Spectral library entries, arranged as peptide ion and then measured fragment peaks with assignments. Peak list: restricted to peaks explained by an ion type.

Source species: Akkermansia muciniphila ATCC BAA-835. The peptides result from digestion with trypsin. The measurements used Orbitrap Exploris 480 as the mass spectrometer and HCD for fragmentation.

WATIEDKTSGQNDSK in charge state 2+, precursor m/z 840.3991
129.102 [0.342] = y1-H2O
147.113 [0.152] = y1
159.091 [0.274] = Imm-W
187.144 [0.209] = internal TI-CO
215.138 [0.145] = internal TI
230.128 [0.302] = a2
234.145 [0.579] = y2
258.123 [0.495] = b2
341.160 [0.278] = b3-H2O
349.171 [0.149] = y3
359.171 [0.732] = b3
454.241 [0.141] = b4-H2O
463.213 [0.171] = y4
604.772 [0.136] = y11²⁺
648.294 [0.223] = y6
702.834 [0.226] = y13-H2O²⁺
703.324 [0.117] = y13-NH3²⁺
711.839 [1.000] = y13²⁺
735.326 [0.432] = y7
747.356 [0.502] = y14²⁺
831.886 [0.826] = precursor-NH3²⁺
836.371 [0.627] = y8
964.469 [0.391] = y9
1079.498 [0.661] = y10
1190.534 [0.175] = y11-H2O
1208.538 [0.924] = y11
1321.627 [0.362] = y12
1422.669 [0.338] = y13
1446.646 [0.211] = b13
Confidence: secure

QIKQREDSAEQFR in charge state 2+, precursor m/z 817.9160
175.119 [0.105] = y1
214.154 [0.024] = a2
450.246 [0.079] = y3
633.294 [0.024] = y10²⁺
697.342 [0.026] = y11²⁺
737.356 [0.208] = y6
808.911 [0.572] = precursor-H2O²⁺
809.406 [1.000] = precursor-NH3²⁺
852.388 [0.029] = y7
898.475 [0.186] = b7
981.430 [0.026] = y8
1185.580 [0.061] = b10
1376.669 [0.026] = y11-NH3
1460.729 [0.031] = b12
Confidence: secure